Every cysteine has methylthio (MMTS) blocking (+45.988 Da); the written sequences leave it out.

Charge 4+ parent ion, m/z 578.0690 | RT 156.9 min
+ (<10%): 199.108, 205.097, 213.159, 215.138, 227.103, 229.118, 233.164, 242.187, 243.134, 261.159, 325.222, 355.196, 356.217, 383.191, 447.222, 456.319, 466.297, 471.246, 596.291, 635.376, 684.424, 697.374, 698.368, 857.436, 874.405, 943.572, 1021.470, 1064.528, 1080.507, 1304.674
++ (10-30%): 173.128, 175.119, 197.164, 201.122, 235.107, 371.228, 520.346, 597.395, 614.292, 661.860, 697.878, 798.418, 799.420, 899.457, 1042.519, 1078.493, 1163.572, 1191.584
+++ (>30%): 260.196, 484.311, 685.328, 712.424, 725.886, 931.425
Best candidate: KIELLDFGASRPFAEDFILK, probability 0.99
PTMs: none; Monoisotopic mass: 2308.2467 Da; Error: +0.1 ppm; Share of listed intensity explained: 52%; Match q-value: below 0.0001; Source protein: Atypical kinase COQ8, mitochondrial (COQ8, P27697); Protein positions: 360-379
Peak annotations:
m/z 260.20: y2
m/z 520.35: y4
m/z 635.38: y5
m/z 661.86: y11²⁺
m/z 697.37: y12²⁺
m/z 725.89: y13²⁺
m/z 799.42: y14²⁺
m/z 242.19: b2
m/z 371.23: b3
m/z 484.31: b4
m/z 597.40: b5
m/z 712.42: b6
m/z 466.30: b4-H2O
m/z 456.32: a4
m/z 684.42: a6
m/z 201.12: int. LD-CO
m/z 205.10: int. FG
m/z 215.14: int. IE-CO
m/z 229.12: int. LD
m/z 233.16: int. FI-CO
m/z 243.13: int. IE
m/z 261.16: int. FI
m/z 356.22: int. IEL
m/z 471.25: int. ELLD

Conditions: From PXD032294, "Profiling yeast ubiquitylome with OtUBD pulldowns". Sample source (organism): Saccharomyces cerevisiae. Conditions of this sample: material: whole cell lysate, affinity pulldown eluate; medium: YPD; time: mid-exponential phase. The peptides come from proteins digested with trypsin. The instrument was Q Exactive.